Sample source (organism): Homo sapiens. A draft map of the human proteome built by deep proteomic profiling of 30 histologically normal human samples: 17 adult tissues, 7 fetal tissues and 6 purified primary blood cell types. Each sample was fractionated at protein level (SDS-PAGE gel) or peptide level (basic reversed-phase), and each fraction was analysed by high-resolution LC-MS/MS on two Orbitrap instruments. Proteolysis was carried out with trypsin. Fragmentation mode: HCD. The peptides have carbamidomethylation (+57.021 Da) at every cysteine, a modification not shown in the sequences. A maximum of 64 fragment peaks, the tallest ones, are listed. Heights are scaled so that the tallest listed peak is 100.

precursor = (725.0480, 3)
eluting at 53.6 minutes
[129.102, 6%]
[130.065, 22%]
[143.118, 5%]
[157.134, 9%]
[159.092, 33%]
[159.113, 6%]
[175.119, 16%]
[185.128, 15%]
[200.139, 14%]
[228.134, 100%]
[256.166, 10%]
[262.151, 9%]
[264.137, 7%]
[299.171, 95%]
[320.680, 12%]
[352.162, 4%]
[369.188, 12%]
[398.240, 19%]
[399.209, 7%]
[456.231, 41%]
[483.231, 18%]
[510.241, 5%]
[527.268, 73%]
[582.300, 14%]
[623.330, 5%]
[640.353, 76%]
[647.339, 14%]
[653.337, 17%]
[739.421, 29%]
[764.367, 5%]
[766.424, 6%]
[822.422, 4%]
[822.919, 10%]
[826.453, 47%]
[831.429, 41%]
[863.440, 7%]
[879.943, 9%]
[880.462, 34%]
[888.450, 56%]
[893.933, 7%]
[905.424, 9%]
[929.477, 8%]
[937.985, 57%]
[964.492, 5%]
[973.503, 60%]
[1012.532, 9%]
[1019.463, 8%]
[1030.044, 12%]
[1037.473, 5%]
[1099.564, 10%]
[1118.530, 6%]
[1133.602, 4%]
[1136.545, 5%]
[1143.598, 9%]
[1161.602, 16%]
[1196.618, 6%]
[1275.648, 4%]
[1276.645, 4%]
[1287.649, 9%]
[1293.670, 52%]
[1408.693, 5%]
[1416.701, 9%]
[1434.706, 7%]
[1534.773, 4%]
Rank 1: [Carbamyl]-ALAVNPRDPPSWSVLAGHSR
Conf.: 99%
PTMs: carbamylation on the N-terminus
Molecular formula: C95H149N31O28
Precursor mass error: +1.5 ppm
Matched intensity: 88%
Cleavages seen: 18 of 19
Organism: Homo sapiens
Assignments:
157.13,internal-LA-CO
159.09,Imm-W
175.12,y1
185.13,internal-LA
200.14,a2
228.13,b2
262.15,y2
264.14,y5++
299.17,b3
320.68,y6++
369.19,internal-PRD
398.24,b4
399.21,y3
456.23,y4
483.23,internal-NPRD
510.24,y5-NH3
527.27,y5
623.33,y6-NH3
640.35,y6
647.34,y12++
739.42,y7
822.42,y15-H2O++
822.92,y15-NH3++
826.45,y8
831.43,y15++
863.44,b8-NH3
879.94,y16-NH3++
880.46,b8
888.45,y16++
929.48,y17-NH3++
937.99,y17++
964.49,y18-H2O++
973.50,y18++
1012.53,y9
1030.04,y19++
1099.56,y10
1133.60,a11
1143.60,b11-H2O
1161.60,b11
1196.62,y11
1275.65,y12-H2O
1276.65,y12-NH3
1293.67,y12
1408.69,y13
1416.70,b13-H2O
1434.71,b13